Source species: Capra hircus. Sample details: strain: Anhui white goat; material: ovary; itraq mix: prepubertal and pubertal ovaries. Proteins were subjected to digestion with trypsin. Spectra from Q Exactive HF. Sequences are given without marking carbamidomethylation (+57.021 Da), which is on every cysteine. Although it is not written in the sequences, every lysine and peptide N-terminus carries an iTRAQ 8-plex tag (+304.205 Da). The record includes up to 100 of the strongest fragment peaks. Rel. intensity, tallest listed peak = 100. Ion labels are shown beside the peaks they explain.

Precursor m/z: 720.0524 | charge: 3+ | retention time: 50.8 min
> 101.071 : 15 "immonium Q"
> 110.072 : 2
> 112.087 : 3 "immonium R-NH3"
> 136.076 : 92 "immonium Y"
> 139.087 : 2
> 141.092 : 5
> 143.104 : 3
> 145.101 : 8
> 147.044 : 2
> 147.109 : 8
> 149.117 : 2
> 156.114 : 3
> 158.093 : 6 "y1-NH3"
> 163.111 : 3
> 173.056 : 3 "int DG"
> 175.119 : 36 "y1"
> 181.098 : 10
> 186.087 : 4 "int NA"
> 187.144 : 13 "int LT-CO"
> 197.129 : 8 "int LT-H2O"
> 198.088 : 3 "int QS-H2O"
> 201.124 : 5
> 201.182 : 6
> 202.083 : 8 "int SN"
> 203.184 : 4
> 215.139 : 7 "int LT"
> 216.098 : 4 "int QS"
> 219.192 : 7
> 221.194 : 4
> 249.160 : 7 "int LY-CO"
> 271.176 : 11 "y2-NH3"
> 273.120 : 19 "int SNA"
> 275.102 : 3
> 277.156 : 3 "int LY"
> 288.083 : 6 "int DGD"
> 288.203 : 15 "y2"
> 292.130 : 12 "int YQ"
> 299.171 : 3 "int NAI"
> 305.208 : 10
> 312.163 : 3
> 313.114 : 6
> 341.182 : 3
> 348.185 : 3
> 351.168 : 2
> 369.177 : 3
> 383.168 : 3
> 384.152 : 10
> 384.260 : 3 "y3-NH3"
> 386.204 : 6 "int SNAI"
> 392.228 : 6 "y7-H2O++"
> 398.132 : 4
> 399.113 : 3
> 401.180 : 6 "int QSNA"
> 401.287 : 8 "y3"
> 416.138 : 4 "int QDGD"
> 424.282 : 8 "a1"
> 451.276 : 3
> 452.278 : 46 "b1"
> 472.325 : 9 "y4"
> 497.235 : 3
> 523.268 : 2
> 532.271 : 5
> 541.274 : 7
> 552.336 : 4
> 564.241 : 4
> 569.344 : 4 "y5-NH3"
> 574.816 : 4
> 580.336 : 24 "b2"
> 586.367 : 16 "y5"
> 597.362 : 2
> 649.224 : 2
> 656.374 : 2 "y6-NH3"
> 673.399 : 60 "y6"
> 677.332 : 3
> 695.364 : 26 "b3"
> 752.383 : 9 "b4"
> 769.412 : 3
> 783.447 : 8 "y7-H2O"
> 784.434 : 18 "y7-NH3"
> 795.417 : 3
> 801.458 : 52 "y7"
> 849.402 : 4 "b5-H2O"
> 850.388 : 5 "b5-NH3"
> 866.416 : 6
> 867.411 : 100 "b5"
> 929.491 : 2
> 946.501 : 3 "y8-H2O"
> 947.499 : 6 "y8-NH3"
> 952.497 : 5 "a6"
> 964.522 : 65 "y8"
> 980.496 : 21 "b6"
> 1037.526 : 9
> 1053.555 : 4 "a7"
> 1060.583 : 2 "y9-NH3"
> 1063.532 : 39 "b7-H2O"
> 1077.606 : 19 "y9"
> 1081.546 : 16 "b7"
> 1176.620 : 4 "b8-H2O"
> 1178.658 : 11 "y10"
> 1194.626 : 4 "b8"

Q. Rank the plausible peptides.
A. FQDGDLTLYQSNAILR
Certainty: confident